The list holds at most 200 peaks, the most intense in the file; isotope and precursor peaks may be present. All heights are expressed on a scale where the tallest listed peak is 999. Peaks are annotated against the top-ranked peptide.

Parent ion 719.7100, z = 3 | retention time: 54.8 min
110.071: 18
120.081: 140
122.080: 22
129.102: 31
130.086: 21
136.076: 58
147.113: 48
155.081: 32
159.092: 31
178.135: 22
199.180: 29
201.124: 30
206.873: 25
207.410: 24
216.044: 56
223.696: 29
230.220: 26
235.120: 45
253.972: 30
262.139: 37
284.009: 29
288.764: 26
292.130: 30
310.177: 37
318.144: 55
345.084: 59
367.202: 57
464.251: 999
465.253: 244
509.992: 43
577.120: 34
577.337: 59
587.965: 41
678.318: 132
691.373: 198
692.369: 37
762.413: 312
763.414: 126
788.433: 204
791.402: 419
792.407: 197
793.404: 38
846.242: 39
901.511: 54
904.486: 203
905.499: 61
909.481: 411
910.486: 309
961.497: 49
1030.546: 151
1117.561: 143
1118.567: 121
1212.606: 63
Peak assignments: y1+ (147.113); y2+ (310.177); y3+ (367.202); y4+ (464.251); y5+ (577.337); y6+ (691.373); y7+ (762.413); y8+ (909.481); b2+ (235.120); b7+ (678.318); b8+ (791.402); b9+ (904.486); b10+ (961.497); y1-H2O+ (129.102); y1-NH3+ (130.086); b11-H2O+ (1030.546); b12-H2O+ (1117.561); int PG (155.081); int SL (201.124); int PGY (318.144); imm H (110.071); imm F (120.081); imm Y (136.076); y4+ isotope (465.253); y7+ isotope (763.414); b8+ isotope (792.407); b8+ 2nd isotope (793.404); y8+ isotope (910.486); b12-H2O+ isotope (1118.567)
Sequences that fit:
#1 HPVASADLLGSSLFANIPGYK, 0.90
Molecular formula: C99H153N25O29 | Theoretical neutral mass: 2156.1266 Da | Precursor mass error: -8.5 ppm | Source protein: Ubiquitin-like modifier-activating enzyme ATG7 (ATG7, O95352) | Residues: 527-547 | Species: Homo sapiens | Neutral mass: 2156.108 Da | Order not shown by the fragments: H1-P2, V3-D7, S11-L13

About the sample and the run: The sample analysed here came from Homo sapiens. Method used for fragmentation: HCD.